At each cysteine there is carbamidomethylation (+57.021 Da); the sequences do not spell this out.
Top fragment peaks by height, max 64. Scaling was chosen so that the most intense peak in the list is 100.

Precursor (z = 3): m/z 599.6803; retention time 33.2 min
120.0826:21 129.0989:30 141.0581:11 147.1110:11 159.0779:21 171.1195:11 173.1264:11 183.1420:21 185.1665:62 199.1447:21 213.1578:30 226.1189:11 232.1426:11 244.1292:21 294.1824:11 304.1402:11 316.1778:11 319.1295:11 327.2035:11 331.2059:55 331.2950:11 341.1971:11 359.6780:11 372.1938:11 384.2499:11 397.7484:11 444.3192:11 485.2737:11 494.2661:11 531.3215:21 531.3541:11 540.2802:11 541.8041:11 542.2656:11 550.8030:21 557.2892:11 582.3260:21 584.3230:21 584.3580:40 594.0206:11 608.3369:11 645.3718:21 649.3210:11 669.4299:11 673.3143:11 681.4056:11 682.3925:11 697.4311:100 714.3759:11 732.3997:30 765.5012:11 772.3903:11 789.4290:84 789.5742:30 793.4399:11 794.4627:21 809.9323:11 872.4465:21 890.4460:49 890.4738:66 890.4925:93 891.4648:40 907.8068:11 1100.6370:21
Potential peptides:
- IVDKQIPLTGSNSIVGR (confidence 0.99)
Chemical formula: C78H137N23O25
Mass error: +1.9 ppm
Neutral mass: 1796.019 Da
Interpreted peaks: internal-TG = 159.0779 | a2 = 185.1665 | b2 = 213.1578 | y2 = 232.1426 | internal-DK = 244.1292 | y3 = 331.2059 | internal-DKQ = 372.1938 | b7++ = 397.7484 | internal-DKQI = 485.2737 | y5 = 531.3215 | y11-H2O++ = 541.8041 | y11++ = 550.8030 | b5 = 584.3230 | precursor-NH3+++ = 594.0206 | y6 = 645.3718 | a6 = 669.4299 | b6 = 697.4311 | y7-H2O = 714.3759 | y7 = 732.3997 | y8-NH3 = 772.3903 | y8 = 789.4290 | b7 = 794.4627 | y9-H2O = 872.4465 | y9 = 890.4738 | y9 13C = 891.4648 | y11 = 1100.6370

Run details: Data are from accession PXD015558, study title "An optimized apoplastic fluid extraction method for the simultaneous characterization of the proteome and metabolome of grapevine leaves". Sampled organism(s): Vitis vinifera. The sample: material: leaf apoplastic fluid; extract: apoplastic proteins, methanol/ammonium acetate precipitated, in-gel trypsin digest. Cleavage enzyme: trypsin. Which instrument? TripleTOF 6600.